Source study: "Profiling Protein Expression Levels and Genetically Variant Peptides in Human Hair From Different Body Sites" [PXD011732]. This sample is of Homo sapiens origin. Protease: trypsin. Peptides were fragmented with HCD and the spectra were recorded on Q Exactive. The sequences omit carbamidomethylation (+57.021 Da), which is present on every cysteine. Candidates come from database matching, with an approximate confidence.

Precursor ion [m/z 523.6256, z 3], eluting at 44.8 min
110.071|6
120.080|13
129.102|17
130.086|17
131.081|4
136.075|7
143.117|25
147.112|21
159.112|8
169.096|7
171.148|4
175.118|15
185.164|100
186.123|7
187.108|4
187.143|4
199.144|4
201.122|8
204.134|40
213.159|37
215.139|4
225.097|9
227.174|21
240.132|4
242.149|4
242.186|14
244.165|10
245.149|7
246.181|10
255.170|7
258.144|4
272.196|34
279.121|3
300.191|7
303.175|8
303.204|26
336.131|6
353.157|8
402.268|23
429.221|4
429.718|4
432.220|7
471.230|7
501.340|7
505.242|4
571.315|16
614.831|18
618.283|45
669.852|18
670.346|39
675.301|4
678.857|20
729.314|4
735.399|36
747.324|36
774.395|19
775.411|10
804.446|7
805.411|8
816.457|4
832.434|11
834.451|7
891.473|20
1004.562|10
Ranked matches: unassigned
Measured neutral mass: 1567.855 Da